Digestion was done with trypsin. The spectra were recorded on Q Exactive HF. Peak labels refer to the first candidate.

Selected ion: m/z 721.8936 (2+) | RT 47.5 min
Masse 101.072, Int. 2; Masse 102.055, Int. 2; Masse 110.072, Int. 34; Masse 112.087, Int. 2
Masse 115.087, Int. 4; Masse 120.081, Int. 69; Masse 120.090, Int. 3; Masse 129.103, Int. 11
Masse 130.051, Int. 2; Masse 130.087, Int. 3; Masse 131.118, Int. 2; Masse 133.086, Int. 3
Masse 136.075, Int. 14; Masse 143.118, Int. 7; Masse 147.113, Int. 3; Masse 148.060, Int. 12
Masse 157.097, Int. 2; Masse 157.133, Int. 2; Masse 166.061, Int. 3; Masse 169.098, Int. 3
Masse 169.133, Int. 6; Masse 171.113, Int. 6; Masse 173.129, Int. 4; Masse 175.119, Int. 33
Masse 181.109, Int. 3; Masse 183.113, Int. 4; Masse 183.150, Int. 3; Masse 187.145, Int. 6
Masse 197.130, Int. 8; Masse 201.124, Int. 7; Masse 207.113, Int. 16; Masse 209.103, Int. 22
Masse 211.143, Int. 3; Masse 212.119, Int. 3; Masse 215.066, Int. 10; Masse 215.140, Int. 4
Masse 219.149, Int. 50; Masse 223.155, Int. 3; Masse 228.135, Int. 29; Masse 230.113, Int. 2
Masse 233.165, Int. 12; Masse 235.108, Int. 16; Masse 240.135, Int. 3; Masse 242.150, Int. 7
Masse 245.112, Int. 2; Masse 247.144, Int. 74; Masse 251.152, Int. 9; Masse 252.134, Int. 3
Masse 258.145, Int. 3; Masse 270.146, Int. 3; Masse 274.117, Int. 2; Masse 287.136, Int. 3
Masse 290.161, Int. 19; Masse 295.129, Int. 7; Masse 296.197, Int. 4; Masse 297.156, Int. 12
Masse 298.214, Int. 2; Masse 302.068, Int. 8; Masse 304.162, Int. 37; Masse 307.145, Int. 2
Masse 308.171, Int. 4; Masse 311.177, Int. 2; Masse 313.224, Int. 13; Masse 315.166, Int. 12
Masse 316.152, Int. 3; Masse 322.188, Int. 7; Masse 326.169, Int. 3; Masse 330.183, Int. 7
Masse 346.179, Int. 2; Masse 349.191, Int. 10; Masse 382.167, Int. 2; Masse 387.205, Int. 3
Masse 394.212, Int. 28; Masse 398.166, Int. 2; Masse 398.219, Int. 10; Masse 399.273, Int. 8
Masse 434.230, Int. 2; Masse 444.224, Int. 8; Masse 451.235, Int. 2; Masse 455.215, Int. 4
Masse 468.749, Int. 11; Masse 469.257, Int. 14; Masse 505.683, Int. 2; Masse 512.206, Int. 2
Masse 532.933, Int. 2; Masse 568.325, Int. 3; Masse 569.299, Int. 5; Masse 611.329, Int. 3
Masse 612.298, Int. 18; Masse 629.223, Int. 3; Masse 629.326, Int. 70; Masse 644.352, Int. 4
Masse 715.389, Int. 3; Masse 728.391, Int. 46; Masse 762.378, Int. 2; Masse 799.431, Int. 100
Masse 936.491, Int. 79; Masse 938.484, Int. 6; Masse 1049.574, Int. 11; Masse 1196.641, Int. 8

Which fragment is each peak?
175.12 y1 +R
304.16 y2 +E
629.33 y5 +PVE
728.39 y6 +V
799.43 y7 +A
936.49 y8 +H
468.75 y8(2+)
1049.57 y9 +I
1196.64 y10 +F
247.14 b2 +FV
394.21 b3 +F
644.35 b5 +IH
715.39 b6 +A
287.14 y2-NH3
612.30 y5-NH3
349.19 b6-H2O(2+)
219.15 a2
143.12 internal-AV-CO
169.13 internal-VP-CO
171.11 internal-AV
181.11 internal-HA-CO
197.13 internal-VP
209.10 internal-HA
223.16 internal-IH-CO
251.15 internal-IH
296.20 internal-VPV
308.17 internal-HAV
322.19 internal-IHA
326.17 internal-PVE
398.22 internal-FIH
455.22 internal-PVEE
469.26 internal-FIHA
102.06 immonium E
110.07 immonium H
112.09 immonium R-NH3
120.08 immonium F

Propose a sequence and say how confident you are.
FVFIHAVPVEER
P(correct): 0.99

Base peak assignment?
mz=799.431; ion=y7; description=the last 7 residues (AVPVEER), charge 1+

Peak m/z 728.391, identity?
At m/z 728.391: y6, corresponding to the last 6 residues (VPVEER), charge 1+.

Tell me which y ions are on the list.
y1, y2, y5, y6, y7, y8, y9 and y10.